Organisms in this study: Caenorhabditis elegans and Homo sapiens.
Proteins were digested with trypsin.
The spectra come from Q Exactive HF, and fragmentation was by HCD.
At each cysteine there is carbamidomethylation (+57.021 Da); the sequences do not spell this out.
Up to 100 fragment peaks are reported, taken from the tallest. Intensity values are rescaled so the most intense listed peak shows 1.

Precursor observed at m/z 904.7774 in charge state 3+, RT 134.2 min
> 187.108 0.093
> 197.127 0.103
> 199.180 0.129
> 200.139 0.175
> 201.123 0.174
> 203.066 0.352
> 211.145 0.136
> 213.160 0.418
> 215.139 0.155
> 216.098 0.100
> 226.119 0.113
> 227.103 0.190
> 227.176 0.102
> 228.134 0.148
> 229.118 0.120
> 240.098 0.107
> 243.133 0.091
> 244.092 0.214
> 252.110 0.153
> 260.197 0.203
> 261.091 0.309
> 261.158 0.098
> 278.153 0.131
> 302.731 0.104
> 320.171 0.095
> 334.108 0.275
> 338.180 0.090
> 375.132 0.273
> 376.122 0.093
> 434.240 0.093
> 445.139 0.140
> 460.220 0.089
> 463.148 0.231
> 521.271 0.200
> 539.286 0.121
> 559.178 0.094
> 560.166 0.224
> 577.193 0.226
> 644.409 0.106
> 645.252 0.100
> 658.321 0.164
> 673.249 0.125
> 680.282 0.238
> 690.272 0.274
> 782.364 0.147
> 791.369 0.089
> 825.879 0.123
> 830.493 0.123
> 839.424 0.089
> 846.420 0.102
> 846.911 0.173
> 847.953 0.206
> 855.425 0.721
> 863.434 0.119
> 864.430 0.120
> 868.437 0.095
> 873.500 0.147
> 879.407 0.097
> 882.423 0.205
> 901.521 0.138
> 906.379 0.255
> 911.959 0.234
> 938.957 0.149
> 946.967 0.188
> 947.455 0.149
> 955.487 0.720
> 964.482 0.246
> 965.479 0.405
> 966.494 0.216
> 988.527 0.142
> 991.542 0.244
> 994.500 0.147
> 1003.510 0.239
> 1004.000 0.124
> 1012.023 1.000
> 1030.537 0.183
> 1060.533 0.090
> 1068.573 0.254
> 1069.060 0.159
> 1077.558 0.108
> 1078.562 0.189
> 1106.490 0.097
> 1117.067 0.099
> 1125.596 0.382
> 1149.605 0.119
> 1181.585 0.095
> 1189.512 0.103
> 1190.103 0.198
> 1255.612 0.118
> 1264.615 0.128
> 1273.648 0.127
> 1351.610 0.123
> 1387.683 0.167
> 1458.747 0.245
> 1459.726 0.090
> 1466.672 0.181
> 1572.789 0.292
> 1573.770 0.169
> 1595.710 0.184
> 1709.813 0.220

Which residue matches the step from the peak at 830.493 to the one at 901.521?
A gap of 71.028 fits alanine (A), residue mass 71.037.

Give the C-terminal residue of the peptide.
K, that is, lysine.

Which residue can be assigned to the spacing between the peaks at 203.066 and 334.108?
A gap of 131.042 fits methionine (M), residue mass 131.040.

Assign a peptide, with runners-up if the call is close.
SDMENIISIHNANNEEAWREVLK
Chance of being right: 99%

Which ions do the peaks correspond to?
y2 +LK: 260.20
y5 +REV: 644.41
y6 +W: 830.49
y7 +A: 901.52
y10 +NEE: 1273.65
y11 +N: 1387.68
y12 +A: 1458.75
y13 +N: 1572.79
y14 +H: 1709.81
y14^2+: 855.43
y15^2+ +I: 911.96
y16^2+ +S: 955.49
y17^2+ +I: 1012.02
y18^2+ +I: 1068.57
y19^2+ +N: 1125.60
y20^2+ +E: 1190.10
y21^2+ +M: 1255.61
b2 +SD: 203.07
b3 +M: 334.11
b4 +E: 463.15
b5 +N: 577.19
b6 +I: 690.27
y14-H2O^2+: 846.42
y14-NH3^2+: 846.91
y16-NH3^2+: 946.97
y17-NH3^2+: 1003.51
y19-NH3^2+: 1117.07
y20-NH3^2+: 1181.59
b4-H2O: 445.14
b5-H2O: 559.18
b5-NH3: 560.17
b6-NH3: 673.25
int II-CO: 199.18
int NI-CO: 200.14
int IS: 201.12
int VL: 213.16
int EN-CO: 216.10
int II: 227.18
int NI: 228.13
int EV: 229.12
int EN: 244.09
int HN: 252.11
int ME: 261.09
int SIH-H2O: 320.17
int SIH: 338.18
int MEN: 375.13